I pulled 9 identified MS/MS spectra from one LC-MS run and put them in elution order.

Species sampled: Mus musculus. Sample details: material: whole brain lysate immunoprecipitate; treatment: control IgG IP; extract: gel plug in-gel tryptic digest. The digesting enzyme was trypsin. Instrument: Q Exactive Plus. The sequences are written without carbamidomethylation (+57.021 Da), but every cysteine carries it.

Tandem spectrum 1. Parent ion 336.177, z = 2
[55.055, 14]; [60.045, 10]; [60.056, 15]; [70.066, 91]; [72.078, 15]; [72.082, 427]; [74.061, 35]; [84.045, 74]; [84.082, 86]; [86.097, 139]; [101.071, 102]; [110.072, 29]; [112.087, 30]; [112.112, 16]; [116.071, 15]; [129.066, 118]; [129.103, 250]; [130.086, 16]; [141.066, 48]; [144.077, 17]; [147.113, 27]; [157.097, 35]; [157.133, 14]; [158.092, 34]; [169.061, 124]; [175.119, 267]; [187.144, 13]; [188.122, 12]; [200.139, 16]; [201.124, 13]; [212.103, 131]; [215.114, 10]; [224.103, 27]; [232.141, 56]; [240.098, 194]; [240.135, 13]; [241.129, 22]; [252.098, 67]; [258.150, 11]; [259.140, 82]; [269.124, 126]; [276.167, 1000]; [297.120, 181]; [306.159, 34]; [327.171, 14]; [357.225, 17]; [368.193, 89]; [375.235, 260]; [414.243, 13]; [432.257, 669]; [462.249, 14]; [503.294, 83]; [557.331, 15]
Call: (pyro)-QGAGVTR
Reliability: 0.99
Other possibilities: none close
Fragment assignments:
- 72.08: immonium V
- 74.06: immonium T
- 84.05: a1
- 101.07: immonium Q
- 112.09: immonium R-NH3
- 129.07: int. GA
- 129.10: int. GV-CO
- 141.07: a2
- 157.10: int. GV
- 158.09: y1-NH3
- 169.06: b2
- 175.12: y1
- 201.12: int. VT
- 212.10: a3
- 240.10: b3
- 259.14: y2-NH3
- 269.12: a4
- 276.17: y2
- 297.12: b4
- 327.17: parent-H2O^2+
- 357.23: y3-H2O
- 375.24: y3
- 414.24: y4-H2O
- 432.26: y4
- 503.29: y5

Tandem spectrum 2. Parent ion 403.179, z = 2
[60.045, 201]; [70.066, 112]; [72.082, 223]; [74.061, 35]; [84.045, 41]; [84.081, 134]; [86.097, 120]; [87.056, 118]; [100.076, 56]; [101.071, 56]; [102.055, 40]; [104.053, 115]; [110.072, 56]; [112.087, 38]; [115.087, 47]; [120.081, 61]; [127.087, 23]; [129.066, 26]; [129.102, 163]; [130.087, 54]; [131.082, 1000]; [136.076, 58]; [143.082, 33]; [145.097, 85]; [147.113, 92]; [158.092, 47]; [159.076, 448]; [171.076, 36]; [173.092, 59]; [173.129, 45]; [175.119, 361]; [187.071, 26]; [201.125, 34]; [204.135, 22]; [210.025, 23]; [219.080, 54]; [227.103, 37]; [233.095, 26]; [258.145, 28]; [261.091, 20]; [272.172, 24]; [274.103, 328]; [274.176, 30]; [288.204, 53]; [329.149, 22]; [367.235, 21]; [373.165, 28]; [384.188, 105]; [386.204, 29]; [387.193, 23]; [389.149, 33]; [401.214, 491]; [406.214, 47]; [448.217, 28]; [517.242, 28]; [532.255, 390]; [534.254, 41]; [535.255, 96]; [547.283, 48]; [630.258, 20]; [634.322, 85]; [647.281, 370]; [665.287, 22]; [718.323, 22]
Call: SADMPER
Reliability: 0.99
Other possibilities: none close
Fragment assignments:
- 60.05: a1
- 70.07: immonium P
- 84.05: immonium E-H2O
- 102.06: immonium E
- 104.05: immonium M
- 112.09: immonium R-NH3
- 131.08: a2
- 158.09: y1-NH3
- 159.08: b2
- 175.12: y1
- 187.07: int. AD
- 227.10: int. PE
- 274.10: b3
- 384.19: y3-NH3
- 401.21: y3
- 532.26: y4
- 630.26: y5-NH3
- 647.28: y5
- 718.32: y6

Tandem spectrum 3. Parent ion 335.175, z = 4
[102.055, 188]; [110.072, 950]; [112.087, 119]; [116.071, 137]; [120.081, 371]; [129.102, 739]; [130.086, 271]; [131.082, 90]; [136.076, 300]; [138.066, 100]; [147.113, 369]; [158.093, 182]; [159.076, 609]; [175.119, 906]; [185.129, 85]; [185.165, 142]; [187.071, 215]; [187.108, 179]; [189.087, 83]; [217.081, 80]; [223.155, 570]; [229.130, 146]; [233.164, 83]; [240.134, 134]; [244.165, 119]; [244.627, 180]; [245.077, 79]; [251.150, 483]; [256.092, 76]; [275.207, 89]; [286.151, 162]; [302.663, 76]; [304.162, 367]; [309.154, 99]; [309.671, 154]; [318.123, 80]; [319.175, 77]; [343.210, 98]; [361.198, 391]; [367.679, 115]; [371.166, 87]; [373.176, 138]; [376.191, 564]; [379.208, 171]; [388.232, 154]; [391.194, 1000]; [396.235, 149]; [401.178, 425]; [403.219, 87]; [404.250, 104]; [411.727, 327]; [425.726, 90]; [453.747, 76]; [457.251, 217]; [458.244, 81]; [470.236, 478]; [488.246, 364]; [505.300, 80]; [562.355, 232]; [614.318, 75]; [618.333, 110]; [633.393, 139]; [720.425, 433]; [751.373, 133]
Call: HIQKEDVPSER
Reliability: 0.99
Other possibilities: none close
Fragment assignments:
- 102.06: immonium E
- 110.07: immonium H
- 112.09: immonium R-NH3
- 158.09: y1-NH3
- 175.12: y1
- 189.09: int. SE-CO
- 217.08: int. SE
- 223.16: a2
- 244.63: y4^2+
- 245.08: int. ED
- 251.15: b2
- 286.15: y2-H2O
- 304.16: y2
- 309.67: b5-H2O^2+
- 361.20: b3-H2O
- 367.68: b6-NH3^2+
- 376.19: b6^2+
- 379.21: b3
- 391.19: y3
- 425.73: b7^2+
- 470.24: y4-H2O
- 488.25: y4
- 618.33: b5-H2O
- 751.37: b6

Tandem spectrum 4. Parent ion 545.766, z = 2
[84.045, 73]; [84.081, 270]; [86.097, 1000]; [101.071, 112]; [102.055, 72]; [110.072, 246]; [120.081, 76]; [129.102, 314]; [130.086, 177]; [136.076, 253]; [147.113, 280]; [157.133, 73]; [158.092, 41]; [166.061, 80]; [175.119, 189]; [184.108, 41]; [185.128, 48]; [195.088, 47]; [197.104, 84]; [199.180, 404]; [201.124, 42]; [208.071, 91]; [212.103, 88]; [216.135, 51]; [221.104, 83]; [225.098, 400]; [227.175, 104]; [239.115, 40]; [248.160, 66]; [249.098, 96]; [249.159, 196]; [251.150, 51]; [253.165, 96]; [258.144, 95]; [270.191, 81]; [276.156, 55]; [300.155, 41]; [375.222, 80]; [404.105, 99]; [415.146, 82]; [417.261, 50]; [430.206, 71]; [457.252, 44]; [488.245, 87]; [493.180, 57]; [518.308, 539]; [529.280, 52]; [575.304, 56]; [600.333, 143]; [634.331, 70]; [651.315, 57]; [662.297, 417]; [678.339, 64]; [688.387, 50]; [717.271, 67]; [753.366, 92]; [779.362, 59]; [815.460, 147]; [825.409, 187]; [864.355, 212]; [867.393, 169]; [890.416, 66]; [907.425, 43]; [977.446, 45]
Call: ILSDPSDDTK
Reliability: 0.99
Other possibilities: none close
Fragment assignments:
- 84.08: immonium K-NH3
- 86.10: immonium L/I
- 129.10: y1-H2O
- 130.09: y1-NH3
- 147.11: y1
- 199.18: a2
- 227.18: b2
- 248.16: y2
- 415.15: int. DPSD
- 662.30: y6
- 864.36: y8
- 977.45: y9

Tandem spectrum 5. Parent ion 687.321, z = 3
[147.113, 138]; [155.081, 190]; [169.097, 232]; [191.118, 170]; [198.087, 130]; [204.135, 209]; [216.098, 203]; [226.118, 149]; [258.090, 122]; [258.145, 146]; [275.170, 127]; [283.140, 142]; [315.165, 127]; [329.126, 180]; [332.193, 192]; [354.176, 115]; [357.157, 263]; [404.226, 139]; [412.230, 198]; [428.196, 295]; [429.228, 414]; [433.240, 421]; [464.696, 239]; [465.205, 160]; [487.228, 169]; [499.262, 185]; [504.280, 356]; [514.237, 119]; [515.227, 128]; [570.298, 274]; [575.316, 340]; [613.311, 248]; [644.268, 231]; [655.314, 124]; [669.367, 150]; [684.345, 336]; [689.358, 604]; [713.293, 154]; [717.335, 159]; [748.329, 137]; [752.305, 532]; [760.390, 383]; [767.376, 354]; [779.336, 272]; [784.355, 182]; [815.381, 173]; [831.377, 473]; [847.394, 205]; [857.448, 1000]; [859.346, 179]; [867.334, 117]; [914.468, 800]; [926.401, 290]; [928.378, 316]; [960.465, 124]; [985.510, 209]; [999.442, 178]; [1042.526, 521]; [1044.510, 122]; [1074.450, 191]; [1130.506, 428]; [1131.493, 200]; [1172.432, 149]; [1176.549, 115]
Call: AFTHGVAMSGGGGVNM(ox)ASHQK
Reliability: 0.95
Other possibilities: none close
Fragment assignments:
- 147.11: y1
- 191.12: a2
- 258.15: y2-NH3
- 275.17: y2
- 412.23: y3
- 499.26: y4
- 514.24: b5
- 570.30: y5
- 613.31: b6
- 684.35: b7
- 717.34: y6
- 767.38: y7-CH4SO
- 815.38: b8
- 831.38: y7
- 1130.51: b13
Likely interfering peptide: APCVSESQSAGAGPANAATQGK (3+, m/z 686.99): b2 169.10, y2 204.14, b3 329.13, y3 332.19, b4 428.20, y4 433.24, y5 504.28, b5 515.23, y6 575.32, b6 644.27, y7 689.36, y8 760.39, y9 857.45, y10 914.47, y11 985.51, y12 1042.53, b11 1074.45

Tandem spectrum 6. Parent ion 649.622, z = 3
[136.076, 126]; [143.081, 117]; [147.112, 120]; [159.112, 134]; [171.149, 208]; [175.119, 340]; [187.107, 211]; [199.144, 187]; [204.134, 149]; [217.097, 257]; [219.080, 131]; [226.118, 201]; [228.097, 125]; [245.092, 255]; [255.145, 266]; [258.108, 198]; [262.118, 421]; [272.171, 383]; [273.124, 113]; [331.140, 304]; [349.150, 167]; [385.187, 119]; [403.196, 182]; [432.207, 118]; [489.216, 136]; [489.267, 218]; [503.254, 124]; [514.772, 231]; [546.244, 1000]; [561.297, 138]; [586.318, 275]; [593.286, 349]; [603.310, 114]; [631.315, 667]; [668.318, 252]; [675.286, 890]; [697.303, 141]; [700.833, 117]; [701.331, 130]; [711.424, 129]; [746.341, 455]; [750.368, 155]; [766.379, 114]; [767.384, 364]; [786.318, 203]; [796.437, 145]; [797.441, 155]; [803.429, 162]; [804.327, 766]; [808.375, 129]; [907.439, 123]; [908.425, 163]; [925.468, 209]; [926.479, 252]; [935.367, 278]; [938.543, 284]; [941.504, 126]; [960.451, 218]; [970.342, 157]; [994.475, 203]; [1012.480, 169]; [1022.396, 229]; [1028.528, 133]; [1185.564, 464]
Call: LQHSMAVSASMEEGGCPR
Reliability: 0.99
Other possibilities: none close
Fragment assignments:
- 159.11: int. VS-CO
- 175.12: y1
- 187.11: int. VS
- 219.08: int. SM
- 255.15: y2-NH3
- 272.17: y2
- 432.21: y3
- 489.22: y4
- 546.24: y5
- 668.32: b6
- 675.29: y6
- 750.37: b7-NH3
- 767.38: b7
- 786.32: y7-H2O
- 804.33: y7
- 907.44: b9-H2O
- 908.43: b9-NH3
- 935.37: y8
- 994.48: b10-H2O
- 1012.48: b10
- 1022.40: y9

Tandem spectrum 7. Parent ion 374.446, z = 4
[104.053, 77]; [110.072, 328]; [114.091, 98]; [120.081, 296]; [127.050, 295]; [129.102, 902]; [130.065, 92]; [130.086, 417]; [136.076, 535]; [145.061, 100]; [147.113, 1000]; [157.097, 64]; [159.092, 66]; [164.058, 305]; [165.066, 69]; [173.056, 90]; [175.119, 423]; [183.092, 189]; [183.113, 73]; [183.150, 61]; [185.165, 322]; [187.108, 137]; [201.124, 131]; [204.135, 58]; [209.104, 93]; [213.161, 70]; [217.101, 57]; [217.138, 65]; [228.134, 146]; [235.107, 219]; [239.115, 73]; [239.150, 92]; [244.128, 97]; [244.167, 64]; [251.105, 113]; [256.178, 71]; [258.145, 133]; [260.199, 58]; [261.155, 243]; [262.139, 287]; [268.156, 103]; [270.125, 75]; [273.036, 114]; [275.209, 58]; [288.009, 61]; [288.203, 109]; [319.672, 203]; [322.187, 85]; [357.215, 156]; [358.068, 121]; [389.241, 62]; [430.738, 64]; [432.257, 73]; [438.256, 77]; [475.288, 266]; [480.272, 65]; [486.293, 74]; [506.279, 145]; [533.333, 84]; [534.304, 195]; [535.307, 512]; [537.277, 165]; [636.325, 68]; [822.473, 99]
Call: VGDYTHAAEYLKK
Reliability: 0.90
Other possibilities: none close
Fragment assignments:
- 110.07: immonium H
- 129.10: a2
- 130.09: y1-NH3
- 136.08: immonium Y
- 147.11: y1
- 157.10: b2
- 244.13: a3
- 275.21: y2
- 480.27: y8^2+
- 822.47: y7

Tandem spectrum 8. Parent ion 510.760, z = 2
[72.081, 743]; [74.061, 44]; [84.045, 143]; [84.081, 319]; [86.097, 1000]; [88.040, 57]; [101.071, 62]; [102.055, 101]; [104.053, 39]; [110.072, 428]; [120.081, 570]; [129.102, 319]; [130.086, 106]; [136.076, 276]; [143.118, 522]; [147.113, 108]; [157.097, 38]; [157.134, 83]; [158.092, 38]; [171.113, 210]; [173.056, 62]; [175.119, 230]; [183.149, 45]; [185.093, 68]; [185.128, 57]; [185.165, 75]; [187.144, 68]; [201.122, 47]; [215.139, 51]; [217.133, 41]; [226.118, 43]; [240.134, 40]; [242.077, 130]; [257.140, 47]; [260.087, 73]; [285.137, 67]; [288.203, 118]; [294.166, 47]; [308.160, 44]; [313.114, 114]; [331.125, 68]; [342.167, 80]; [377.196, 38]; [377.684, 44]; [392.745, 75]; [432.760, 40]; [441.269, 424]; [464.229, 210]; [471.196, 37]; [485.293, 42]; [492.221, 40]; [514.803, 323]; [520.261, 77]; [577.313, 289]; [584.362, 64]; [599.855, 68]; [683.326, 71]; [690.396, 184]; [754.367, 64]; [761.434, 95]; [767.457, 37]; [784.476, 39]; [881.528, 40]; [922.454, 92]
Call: DGSALISAMR
Reliability: 0.99
Other possibilities: none close
Fragment assignments:
- 86.10: immonium L/I
- 88.04: a1
- 104.05: immonium M
- 158.09: y1-NH3
- 173.06: b2
- 175.12: y1
- 242.08: b3-H2O
- 260.09: b3
- 313.11: b4-H2O
- 331.13: b4
- 377.20: y3
- 464.23: y4
- 577.31: y5
- 690.40: y6
- 761.43: y7

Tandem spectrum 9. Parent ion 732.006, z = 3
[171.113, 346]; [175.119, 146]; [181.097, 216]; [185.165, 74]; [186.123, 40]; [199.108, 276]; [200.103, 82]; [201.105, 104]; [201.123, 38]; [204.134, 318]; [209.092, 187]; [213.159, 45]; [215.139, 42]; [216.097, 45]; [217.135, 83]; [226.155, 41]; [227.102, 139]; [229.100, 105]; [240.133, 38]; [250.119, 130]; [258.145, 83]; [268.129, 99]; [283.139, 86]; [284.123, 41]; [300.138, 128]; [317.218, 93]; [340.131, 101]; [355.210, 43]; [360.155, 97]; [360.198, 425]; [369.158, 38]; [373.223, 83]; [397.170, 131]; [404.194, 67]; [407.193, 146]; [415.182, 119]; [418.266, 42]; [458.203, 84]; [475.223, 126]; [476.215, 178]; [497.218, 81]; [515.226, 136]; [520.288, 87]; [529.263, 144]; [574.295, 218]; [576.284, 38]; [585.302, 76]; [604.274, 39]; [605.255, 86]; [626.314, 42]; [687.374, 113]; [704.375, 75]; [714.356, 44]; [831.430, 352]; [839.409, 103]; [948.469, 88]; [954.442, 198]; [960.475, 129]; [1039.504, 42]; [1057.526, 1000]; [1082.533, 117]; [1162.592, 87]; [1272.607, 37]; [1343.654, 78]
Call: (pyro)-QPPTSEPMASQPEGSLVDGQR
Reliability: 0.99
Other possibilities: none close
Fragment assignments:
- 171.11: int. PT-CO
- 175.12: y1
- 181.10: a2
- 185.17: int. LV-CO
- 199.11: int. PT
- 201.11: int. PM-CO
- 201.12: int. SL
- 209.09: b2
- 213.16: int. LV
- 216.10: int. SQ
- 227.10: int. EP
- 229.10: int. PM
- 240.13: int. GSL-H2O
- 258.15: int. GSL
- 284.12: int. PEG
- 300.14: int. PMA
- 360.20: y3
- 407.19: b4
- 415.18: int. PTSE
- 458.20: y4-NH3
- 475.22: y4
- 476.22: b5-H2O
- 515.23: int. PMASQ
- 529.26: y10^2+
- 574.30: y5
- 605.26: b6-H2O
- 687.37: y6
- 831.43: y8
- 960.48: y9
- 1039.50: y10-H2O
- 1057.53: y10
- 1272.61: y12
- 1343.65: y13